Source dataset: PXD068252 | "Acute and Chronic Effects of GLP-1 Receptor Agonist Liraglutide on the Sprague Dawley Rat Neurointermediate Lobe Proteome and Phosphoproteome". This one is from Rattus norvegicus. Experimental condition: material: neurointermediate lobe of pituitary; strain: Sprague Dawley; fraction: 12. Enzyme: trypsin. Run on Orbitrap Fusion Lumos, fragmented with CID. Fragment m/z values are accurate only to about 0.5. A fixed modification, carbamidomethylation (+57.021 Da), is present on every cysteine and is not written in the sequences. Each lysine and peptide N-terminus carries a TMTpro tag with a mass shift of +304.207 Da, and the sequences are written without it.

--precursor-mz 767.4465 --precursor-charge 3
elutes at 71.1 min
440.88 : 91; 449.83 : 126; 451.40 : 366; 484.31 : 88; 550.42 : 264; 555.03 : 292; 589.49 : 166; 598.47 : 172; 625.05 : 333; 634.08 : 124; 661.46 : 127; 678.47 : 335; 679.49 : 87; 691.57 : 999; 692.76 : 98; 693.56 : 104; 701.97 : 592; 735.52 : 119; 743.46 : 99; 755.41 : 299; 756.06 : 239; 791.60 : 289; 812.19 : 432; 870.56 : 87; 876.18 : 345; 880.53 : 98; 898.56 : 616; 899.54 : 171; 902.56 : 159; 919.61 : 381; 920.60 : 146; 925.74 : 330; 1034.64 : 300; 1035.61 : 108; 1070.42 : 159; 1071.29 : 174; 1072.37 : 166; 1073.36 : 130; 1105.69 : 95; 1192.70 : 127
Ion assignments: [(449.83, "b(5)²⁺"), (451.40, "y(1)"), (550.42, "y(2)"), (555.03, "b(7)²⁺"), (589.49, "b(8)-H2O²⁺"), (598.47, "b(8)²⁺"), (625.05, "b(9)-H2O²⁺"), (634.08, "b(9)²⁺"), (661.46, "y(3)-NH3"), (678.47, "y(3)"), (679.49, "y(3) M+1"), (691.57, "b(10)²⁺"), (701.97, "y(10)²⁺"), (743.46, "b(4)-H2O"), (755.41, "b(11)²⁺"), (791.60, "y(4)"), (812.19, "b(12)²⁺"), (870.56, "a(5)"), (876.18, "b(13)²⁺"), (880.53, "b(5)-H2O"), (898.56, "b(5)"), (899.54, "b(5) M+1"), (902.56, "y(5)-NH3"), (919.61, "y(5)"), (920.60, "y(5) M+1"), (925.74, "b(14)²⁺"), (1034.64, "y(6)"), (1035.61, "y(6) M+1"), (1105.69, "y(7)"), (1192.70, "y(8)")]
Candidates:
1. LQQSHPLSAN[+0.9840]QIQVK (confidence 98%)
Formula: C89[13C]14H172N24[15N]4O30
Theoretical neutral mass: 2299.3145 Da
Precursor error: +1.4 ppm
Explained intensity: 86%
Backbone bonds with an ion: 9 of 14
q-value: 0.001
Precursor neutral mass: 2299.318 Da
Residues the ladder does not order: L1-H5, P6-L7